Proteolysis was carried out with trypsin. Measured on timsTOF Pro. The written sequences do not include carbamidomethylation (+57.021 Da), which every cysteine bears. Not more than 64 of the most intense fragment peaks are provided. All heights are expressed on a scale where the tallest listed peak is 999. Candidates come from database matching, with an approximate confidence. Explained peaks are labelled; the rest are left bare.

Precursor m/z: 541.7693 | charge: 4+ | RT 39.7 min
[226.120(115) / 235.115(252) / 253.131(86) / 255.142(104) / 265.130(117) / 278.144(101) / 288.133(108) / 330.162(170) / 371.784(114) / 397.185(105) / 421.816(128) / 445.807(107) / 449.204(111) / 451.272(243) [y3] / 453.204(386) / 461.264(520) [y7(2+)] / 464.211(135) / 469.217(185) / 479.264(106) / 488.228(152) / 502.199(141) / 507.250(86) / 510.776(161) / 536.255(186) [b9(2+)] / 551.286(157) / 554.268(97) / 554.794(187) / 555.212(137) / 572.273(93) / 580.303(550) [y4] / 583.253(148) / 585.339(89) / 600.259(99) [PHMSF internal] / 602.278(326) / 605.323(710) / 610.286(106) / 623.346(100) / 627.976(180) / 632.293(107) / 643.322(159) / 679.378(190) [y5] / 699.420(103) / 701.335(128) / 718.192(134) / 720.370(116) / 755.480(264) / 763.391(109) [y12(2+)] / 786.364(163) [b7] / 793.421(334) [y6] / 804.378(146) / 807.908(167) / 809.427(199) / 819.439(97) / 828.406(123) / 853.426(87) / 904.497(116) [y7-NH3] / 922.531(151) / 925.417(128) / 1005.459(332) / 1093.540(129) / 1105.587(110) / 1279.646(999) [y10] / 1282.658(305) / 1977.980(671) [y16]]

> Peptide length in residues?
Number of residues: 18.

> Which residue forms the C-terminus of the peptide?
R, that is, arginine.

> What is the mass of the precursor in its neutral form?
The neutral mass is 2163.048 Da, from (m/z − 1.00728) × 4.

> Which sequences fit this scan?
SVPHMSFVWGDKNVEYLR
Confidence: secure
Also possible: n/a

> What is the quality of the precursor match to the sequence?
From the calculated m/z, 541.7716, an error of -4.2 ppm follows.

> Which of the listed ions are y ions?
y3, y4, y5, y6, y7, y10, y12 and y16.